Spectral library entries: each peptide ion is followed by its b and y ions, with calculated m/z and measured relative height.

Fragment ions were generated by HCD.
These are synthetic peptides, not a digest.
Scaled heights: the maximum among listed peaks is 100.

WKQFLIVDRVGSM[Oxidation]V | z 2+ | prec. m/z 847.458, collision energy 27
265.122 <18.5> y2
315.182 <69.9> b2
443.240 <64.6> b3
664.345 <16.7> y6
703.393 <33.0> b5
754.419 <55.1> y13++
779.372 <26.2> y7
788.919 <23.5> b13++
816.477 <30.6> b6
878.440 <78.2> y8
991.524 <100.0> y9
1104.608 <50.6> y10
1251.677 <69.5> y11
1379.735 <72.7> y12

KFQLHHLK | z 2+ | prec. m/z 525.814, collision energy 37
147.113 <100.0> y1
260.197 <48.2> y2
276.171 <8.2> b2
396.219 <14.1> b6++
397.256 <64.0> y3
534.315 <15.0> y4
654.372 <40.6> b5
775.457 <10.5> y6
922.526 <41.5> y7

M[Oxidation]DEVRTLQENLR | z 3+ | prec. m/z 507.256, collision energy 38
175.119 <46.6> y1
263.070 <9.9> b2
288.203 <12.0> y2
392.112 <5.2> b3
402.246 <34.4> y3
515.294 <27.1> y8++
531.289 <53.9> y4
564.828 <100.0> y9++
629.349 <54.0> y10++
659.347 <49.7> y5
686.863 <39.8> y11++
772.431 <19.8> y6
861.413 <1.8> b7
873.479 <28.7> y7

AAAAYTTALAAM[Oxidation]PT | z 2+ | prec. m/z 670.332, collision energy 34
120.066 <1.7> y1
143.081 <11.6> b2
214.119 <23.7> b3
217.118 <100.0> y2
285.156 <9.6> b4
364.154 <7.7> y3
448.219 <3.1> b5
506.228 <0.7> y5
549.267 <1.1> b6
650.314 <2.0> b7
721.352 <3.3> b8
834.436 <4.3> b9
905.473 <3.2> b10
976.510 <1.0> b11

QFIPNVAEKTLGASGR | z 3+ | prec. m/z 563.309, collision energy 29
175.119 <6.8> y1
276.134 <8.1> b2
389.218 <4.0> b3
390.210 <3.0> y4
395.233 <2.3> y8++
447.231 <21.3> y5
459.754 <1.6> y9++
495.272 <7.1> y10++
544.807 <7.0> y11++
560.315 <11.2> y6
601.828 <9.2> y12++
649.859 <1.8> b12++
650.354 <100.0> y13++
661.363 <15.4> y7
706.896 <18.6> y14++
770.420 <2.4> b7
780.431 <2.3> y15++
789.458 <4.2> y8
899.462 <2.0> b8
918.500 <4.8> y9
989.537 <5.0> y10

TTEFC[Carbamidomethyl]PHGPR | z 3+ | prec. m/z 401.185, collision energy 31
165.100 <10.1> y3++
175.119 <6.7> y1
203.103 <27.5> b2
233.630 <14.7> y4++
272.172 <8.0> y2
282.156 <23.5> y5++
329.193 <34.4> y3
362.171 <18.5> y6++
435.706 <23.9> y7++
466.252 <16.5> y4
500.227 <11.6> y8++
514.219 <1.4> b9++
550.751 <6.4> y9++
563.305 <100.0> y5
723.336 <23.1> y6
870.404 <16.4> y7